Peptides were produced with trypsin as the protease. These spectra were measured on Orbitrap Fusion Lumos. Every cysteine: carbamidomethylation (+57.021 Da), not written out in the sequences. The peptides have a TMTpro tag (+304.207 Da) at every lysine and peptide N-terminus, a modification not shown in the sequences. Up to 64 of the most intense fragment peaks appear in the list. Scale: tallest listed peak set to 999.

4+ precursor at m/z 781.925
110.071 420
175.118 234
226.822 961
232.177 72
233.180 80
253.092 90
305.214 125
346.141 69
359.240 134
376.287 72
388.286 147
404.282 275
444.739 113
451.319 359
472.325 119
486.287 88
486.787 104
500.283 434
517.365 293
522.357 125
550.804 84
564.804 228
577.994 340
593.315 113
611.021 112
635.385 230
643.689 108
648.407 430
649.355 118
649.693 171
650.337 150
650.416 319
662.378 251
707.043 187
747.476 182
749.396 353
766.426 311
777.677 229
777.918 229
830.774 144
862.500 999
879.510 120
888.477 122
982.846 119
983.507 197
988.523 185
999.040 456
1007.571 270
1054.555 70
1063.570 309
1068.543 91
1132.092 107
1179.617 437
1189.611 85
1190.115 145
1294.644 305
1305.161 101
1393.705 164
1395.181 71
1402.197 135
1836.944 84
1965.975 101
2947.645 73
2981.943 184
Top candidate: VIMVDHEGNKVDGDQIMYIIAR (high, 99%)
Formula: C125[13C]14H228N32[15N]4O40S2
Matched intensity: 64%
Bond coverage: 19 of 21
Measured neutral mass: 3123.671 Da
Order not fixed by the main ion series: G13-D14, I20-A21
Marked peaks: immonium H = 110.071, y1 = 175.118, int DH = 253.092, intact tag = 305.214, int MVD = 346.141, y3 = 359.240, a1 = 376.287, b1 = 404.282, y4 = 472.325, b6 2+ = 500.283, b2 = 517.365, b7 2+ = 564.804, b10 3+ = 577.994, b8 2+ = 593.315, b11 3+ = 611.021, y5 = 635.385, b3 = 648.407, b12 3+ = 649.355, b12 3+ M+1 = 649.693, b9 2+ = 650.337, b4 = 747.476, b15 3+ = 749.396, y6 = 766.426, b17 3+ = 830.774, b5 = 862.500, y7 = 879.510, y15 2+ = 999.040, y8 = 1007.571, y16-H2O 2+ = 1054.555, y16 2+ = 1063.570, y17 2+ = 1132.092, y10 = 1179.617, y18 2+ = 1189.611, y18 2+ M+1 = 1190.115, y11 = 1294.644, y12 = 1393.705